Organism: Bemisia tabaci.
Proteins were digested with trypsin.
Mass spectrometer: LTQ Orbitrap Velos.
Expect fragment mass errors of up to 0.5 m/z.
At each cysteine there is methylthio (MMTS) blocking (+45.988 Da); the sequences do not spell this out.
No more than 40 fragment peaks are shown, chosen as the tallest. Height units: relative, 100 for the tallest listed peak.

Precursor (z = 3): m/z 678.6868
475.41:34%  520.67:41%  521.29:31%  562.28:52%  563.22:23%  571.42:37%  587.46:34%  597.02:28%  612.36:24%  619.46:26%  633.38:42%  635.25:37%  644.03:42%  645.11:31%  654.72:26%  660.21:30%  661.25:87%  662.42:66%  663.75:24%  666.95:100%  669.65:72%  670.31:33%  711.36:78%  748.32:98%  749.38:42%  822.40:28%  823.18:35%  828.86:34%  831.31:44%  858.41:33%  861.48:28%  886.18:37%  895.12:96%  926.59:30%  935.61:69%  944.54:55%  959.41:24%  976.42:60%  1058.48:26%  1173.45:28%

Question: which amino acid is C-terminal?
K = lysine.

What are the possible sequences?
NLQQQVFTVDIDASQTVK
Estimated confidence: 0.99

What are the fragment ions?
  748.32 y7
  895.12 b16++
  711.36 b6
  935.61 b17-H2O++
  976.42 y9
  944.54 b17++
  562.28 y5
  749.38 y7 isotope
  633.38 y6
  644.03 b11++
  587.46 b10++
  858.41 b7
  1173.45 b10
  861.48 y8
  1058.48 b9 or y10-NH3
  959.41 b8 or y9-NH3
  612.36 b5
  563.22 y5 isotope

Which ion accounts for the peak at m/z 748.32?
Ion y7 is the peak at m/z 748.32: the last 7 residues (DASQTVK), charge 1+.

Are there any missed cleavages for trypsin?
Missed cleavages: none.